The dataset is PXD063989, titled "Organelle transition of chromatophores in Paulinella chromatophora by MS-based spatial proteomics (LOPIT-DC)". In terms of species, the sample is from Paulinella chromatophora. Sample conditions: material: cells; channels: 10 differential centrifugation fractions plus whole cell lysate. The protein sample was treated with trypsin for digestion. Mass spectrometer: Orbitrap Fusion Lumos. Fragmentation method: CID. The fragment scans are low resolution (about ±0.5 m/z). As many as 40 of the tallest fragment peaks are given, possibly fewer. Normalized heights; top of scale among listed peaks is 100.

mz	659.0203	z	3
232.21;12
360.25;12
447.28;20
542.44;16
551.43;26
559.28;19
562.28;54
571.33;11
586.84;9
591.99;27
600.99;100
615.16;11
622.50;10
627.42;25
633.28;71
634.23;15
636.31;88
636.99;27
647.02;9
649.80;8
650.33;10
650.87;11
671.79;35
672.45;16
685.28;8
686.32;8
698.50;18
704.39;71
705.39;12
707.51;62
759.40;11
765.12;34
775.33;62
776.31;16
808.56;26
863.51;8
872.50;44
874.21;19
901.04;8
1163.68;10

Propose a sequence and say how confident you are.
MK[TMT6plex]TPLTEAVAAADSQGR, 99%

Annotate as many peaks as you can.
232.21 = y2, 360.25 = y3, 447.28 = y4, 562.28 = y5, 633.28 = y6, 704.39 = y7, 775.33 = y8, 551.43 = b8++, 600.99 = b9++, 636.31 = b10++, 671.79 = b11++, 707.51 = b12++, 765.12 = b13++, 808.56 = b14++, 872.50 = b15++, 901.04 = b16++, 542.44 = b8-H2O++, 591.99 = b9-H2O++, 627.42 = b10-H2O++, 698.50 = b12-H2O++, 863.51 = b15-H2O++, 634.23 = y6 M+1, 705.39 = y7 M+1, 776.31 = y8 M+1

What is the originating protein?
Phycocyanin, alpha subunit (cpcA, B1X533), residues 1 to 17 (shared; other genes: 1).

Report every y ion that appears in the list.
y2, y3, y4, y5, y6, y7 and y8.

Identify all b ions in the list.
b8, b9, b10, b11, b12, b13, b14, b15 and b16.